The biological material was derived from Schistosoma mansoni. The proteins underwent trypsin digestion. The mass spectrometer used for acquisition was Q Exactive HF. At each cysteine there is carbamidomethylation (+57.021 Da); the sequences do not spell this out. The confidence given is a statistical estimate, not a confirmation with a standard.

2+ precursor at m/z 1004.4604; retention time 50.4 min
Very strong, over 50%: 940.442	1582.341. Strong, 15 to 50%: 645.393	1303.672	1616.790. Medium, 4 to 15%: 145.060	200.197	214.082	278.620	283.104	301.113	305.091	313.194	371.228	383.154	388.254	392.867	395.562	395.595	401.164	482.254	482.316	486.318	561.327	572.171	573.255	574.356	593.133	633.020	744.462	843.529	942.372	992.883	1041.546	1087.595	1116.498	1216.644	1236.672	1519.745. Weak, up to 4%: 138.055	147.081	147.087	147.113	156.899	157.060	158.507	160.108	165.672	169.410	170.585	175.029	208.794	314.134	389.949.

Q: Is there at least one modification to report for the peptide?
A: No, there is none to report.

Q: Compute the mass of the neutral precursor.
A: Multiplying (m/z − 1.00728) by 2 gives a neutral mass of 2006.906 Da.

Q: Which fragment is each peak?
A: 147.113: y1; 388.254: y3; 574.356: y5; 645.393: y6; 744.462: y7; 843.529: y8; 1087.595: y10; 1216.644: y11; 1303.672: y12; 1519.745: y14; 1616.790: y15; 145.060: b2; 305.091: b3; 371.228: y3-NH3; 314.134: internal PSE; 401.164: internal SPSE

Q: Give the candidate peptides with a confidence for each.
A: SGCSPSESEDEVVASVQLK (0.99)

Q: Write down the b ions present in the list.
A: b2 and b3.

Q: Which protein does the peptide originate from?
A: 200-kDa GPI-anchored surface glycoprotein (A0A3Q0KCT5), residues 661 to 679; number of other genes with the same peptide: 1.